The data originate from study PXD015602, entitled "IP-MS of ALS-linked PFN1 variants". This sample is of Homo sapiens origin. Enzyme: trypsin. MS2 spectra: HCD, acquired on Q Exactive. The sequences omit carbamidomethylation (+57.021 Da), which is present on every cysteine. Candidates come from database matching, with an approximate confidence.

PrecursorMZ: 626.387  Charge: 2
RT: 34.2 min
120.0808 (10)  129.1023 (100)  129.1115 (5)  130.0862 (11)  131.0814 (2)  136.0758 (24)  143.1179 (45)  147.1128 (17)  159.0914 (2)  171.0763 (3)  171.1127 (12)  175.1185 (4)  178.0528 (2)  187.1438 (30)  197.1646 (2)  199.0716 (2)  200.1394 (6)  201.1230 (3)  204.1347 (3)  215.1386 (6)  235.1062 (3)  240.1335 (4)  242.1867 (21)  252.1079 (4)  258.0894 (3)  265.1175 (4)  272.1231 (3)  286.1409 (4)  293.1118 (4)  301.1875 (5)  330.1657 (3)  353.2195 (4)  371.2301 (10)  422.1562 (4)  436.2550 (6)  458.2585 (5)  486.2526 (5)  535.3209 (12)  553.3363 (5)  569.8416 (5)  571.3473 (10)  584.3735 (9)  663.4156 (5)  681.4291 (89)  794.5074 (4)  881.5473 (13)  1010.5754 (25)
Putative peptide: LKQ[+0.9840]SLPPGLAVK [0.99]
Molecular formula: C58H102N14O16; Theoretical neutral mass: 1250.7598 Da; Share of listed intensity explained: 73%; Source protein: Large ribosomal subunit protein eL38 (RPL38, P63173); Observed mass: 1250.759 Da; Order not fixed by the main ion series: P7-V11
Annotated peaks: 147.1128 y(1); 584.3735 y(6); 681.4291 y(7); 794.5074 y(8); 881.5473 y(9); 1010.5754 y(10); 569.8416 y(11)++; 242.1867 b(2); 371.2301 b(3); 458.2585 b(4); 571.3473 b(5); 553.3363 b(11)++; 129.1023 y(1)-H2O; 130.0862 y(1)-NH3; 353.2195 b(3)-H2O; 143.1179 internal GL-CO; 171.1127 internal GL; 201.1230 internal SL; 330.1657 internal Q[+0.9840]SL; 436.2550 internal PPGLA; 535.3209 internal PPGLAV